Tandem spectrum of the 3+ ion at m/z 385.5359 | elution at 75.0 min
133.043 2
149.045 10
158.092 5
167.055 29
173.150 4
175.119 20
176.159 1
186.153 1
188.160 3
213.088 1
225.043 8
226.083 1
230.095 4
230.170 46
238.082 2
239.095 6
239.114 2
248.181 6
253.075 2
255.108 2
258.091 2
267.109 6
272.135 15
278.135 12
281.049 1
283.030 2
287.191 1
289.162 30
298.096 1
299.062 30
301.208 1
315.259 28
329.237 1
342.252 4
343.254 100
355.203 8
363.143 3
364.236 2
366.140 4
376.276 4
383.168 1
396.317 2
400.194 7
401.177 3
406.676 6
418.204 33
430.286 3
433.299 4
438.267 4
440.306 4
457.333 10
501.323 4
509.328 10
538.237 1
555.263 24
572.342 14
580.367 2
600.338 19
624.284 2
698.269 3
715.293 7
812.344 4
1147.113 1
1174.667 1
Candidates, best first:
1) [+229.1629]-LPC[+57.0215]HENR, secure, 99%
Modified residues: a TMT 6/10/11-plex tag on the N-terminus and carbamidomethylation on C3
Theoretical neutral mass: 1153.5865 Da
Mass error: -0.6 ppm
Intensity explained: 68%
Bond coverage: 6 of 6
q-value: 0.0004
From protein: Isoform C of Fibulin-1 (FBLN1, P23142-4)
Residues: 571-577
Species: Homo sapiens
Neutral mass: 1153.586 Da
Residues whose order the peaks leave open: none
Marked peaks: b1 (343.254) | tag ion (230.170) | y3 (418.204) | y2 (289.162) | a1 (315.259) | y4 (555.263) | y1 (175.119) | b3 (600.338) | y2-17 (272.135) | a3 (572.342) | y4^2+ (278.135) | y5 (715.293) | y3-18 (400.194) | y6^2+ (406.676) | int. HE (267.109) | y1-17 (158.092) | y6 (812.344) | int. PC[+57.0215]-28 (230.095) | b2 (440.306) | y3-17 (401.177) | y5-17 (698.269) | int. PC[+57.0215] (258.091) | int. HE-28 (239.114) | imm C(cam) (133.043) | y4-17 (538.237) | int. C[+57.0215]H (298.096)

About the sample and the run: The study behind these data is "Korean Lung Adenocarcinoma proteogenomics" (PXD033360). The specimen is from Homo sapiens. Sample conditions: material: lung tissue; clinical group: never-smoker lung adenocarcinoma without EGFR or ALK alteration; extract: tryptic peptides, high-pH reversed-phase fraction, global proteome; fraction: 14. Enzyme used for proteolysis: trypsin. The instrument was Q Exactive, and the fragmentation method was HCD.